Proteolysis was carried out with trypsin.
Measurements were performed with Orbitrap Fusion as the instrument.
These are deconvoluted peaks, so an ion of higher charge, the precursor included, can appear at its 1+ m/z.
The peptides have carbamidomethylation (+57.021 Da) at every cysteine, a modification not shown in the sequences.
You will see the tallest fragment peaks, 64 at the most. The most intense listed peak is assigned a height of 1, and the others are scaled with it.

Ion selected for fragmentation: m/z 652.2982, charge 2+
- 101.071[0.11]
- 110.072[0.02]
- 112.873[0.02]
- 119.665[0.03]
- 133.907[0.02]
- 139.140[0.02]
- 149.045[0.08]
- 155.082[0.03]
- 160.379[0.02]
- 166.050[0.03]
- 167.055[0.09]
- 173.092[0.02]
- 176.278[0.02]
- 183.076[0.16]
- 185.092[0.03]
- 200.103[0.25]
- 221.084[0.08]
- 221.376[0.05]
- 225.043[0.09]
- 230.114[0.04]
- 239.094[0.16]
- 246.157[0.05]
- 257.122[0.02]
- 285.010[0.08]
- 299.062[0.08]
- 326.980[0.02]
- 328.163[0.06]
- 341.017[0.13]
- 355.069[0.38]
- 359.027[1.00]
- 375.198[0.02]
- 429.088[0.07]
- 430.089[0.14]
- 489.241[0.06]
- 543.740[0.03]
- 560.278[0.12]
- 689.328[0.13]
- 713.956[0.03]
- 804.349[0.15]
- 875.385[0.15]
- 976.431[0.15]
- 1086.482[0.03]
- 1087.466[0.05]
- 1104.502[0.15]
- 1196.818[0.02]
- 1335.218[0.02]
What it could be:
#1 AQQTADEANERA | 99%
Modifications: none; Theoretical neutral mass: 1302.5800 Da; Intensity explained: 34%; Bond coverage: 9 of 11; Measured neutral mass: 1302.582 Da; Peptide ends: one end was not made by the enzyme; Residues whose order the peaks leave open: A1-Q2, R11-A12
Peak identities: 200.103 b(2) | 183.076 b(2)-17 | 976.431 y(9) | 875.385 y(8) | 804.349 y(7) | 689.328 y(6) | 560.278 y(5) | 101.071 imm Q | 489.241 y(4) | 328.163 b(3) | 246.157 y(2) | 1087.466 y(10)-17 | 543.740 y(10)-18^2 | 1086.482 y(10)-18 | 375.198 y(3)